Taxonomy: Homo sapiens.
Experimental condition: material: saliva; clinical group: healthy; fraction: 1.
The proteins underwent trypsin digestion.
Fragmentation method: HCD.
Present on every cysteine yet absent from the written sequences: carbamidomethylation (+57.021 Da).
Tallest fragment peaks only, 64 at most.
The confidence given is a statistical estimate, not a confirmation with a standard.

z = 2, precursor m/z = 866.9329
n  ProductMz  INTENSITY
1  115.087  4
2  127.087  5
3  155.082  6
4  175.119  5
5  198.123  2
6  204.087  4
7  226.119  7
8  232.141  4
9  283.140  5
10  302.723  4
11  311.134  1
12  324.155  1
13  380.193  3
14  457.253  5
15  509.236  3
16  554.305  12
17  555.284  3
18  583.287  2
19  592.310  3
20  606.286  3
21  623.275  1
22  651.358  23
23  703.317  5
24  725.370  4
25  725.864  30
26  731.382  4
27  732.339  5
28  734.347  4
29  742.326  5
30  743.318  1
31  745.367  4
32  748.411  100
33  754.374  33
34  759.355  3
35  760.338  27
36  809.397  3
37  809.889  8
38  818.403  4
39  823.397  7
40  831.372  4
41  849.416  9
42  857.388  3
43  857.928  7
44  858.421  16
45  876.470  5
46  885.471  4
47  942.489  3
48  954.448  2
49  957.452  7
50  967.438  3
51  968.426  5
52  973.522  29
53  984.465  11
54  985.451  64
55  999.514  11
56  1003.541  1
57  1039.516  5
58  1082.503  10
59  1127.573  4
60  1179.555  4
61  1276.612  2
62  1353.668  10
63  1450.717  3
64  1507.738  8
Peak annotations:
| m/z | ion |
|---|---|
| 175.12 | y1 +R |
| 232.14 | y2 +G |
| 457.25 | y4 +PQ |
| 554.31 | y5 +P |
| 651.36 | y6 +P |
| 748.41 | y7 +P |
| 885.47 | y8 +H |
| 942.49 | y9 +G |
| 999.51 | y10 +G |
| 1127.57 | y11 +Q |
| 1353.67 | y13 +PQ(deam) |
| 1450.72 | y14 +P |
| 725.86 | y14++ |
| 1507.74 | y15 +G |
| 754.37 | y15++ |
| 818.40 | y16++ +Q |
| 226.12 | b2 +PQ |
| 283.14 | b3 +G |
| 380.19 | b4 +P |
| 606.29 | b6 +PQ(deam) |
| 734.35 | b7 +Q |
| 985.45 | b10 +GGH |
| 1082.50 | b11 +P |
| 1179.56 | b12 +P |
| 1276.61 | b13 +P |
| 731.38 | y7-NH3 |
| 809.89 | y16-NH3++ |
| 831.37 | b9-NH3 |
| 967.44 | b10-H2O |
| 968.43 | b10-NH3 |
| 198.12 | a2 |
| 957.45 | a10 |
| 857.93 | precursor-H2O++ |
| 858.42 | precursor-NH3++ |
| 127.09 | GP-CO internal |
| 155.08 | GP internal |
| 324.16 | PPQ(deam) internal |
| 509.24 | PPQ(deam)QG internal |
Best hit: PQGPPQ(deam)QGGHPPPPQGR
Match probability: 99%
Chemical formula: C75H113N25O23
Mass error: +4.1 ppm
Explained intensity: 74%
Protein match: Salivary acidic proline-rich phosphoprotein 1/2 (PRH1, P02810)
Protein positions: 91-107
Neutral mass: 1731.851 Da
Order taken from the database: P5-Q6, P14-Q15